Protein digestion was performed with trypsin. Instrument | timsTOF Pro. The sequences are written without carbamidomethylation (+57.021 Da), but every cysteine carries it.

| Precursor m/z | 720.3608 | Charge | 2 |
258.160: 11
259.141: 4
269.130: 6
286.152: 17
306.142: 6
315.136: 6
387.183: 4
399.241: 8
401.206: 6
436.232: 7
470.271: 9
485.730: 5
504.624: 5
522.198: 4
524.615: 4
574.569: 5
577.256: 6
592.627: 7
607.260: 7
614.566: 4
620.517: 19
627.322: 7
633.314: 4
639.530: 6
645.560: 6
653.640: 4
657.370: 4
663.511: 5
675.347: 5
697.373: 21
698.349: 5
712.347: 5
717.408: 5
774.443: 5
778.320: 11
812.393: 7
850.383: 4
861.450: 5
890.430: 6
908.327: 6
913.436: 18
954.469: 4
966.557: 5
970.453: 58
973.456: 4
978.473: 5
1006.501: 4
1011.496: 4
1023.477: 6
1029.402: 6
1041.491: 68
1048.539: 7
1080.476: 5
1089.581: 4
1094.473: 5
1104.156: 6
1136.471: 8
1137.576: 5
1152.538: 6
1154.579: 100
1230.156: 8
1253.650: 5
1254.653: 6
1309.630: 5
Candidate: WVLAGTDYVYPR (firm)
Formula: C69H98N16O18
Monoisotopic mass: 1438.7245 Da
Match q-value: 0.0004
Order not fixed by the main ion series: Y8-R12
Fragment annotation: y5 at 697.37, y6 at 812.39, y7 at 913.44, y8 at 970.45, y8(2+) at 485.73, y9 at 1041.49, y10 at 1154.58, y11 at 1253.65, y11(2+) at 627.32, b2 at 286.15, b3 at 399.24, b4 at 470.27, y9-18 at 1023.48, a2 at 258.16, y11 isotope at 1254.65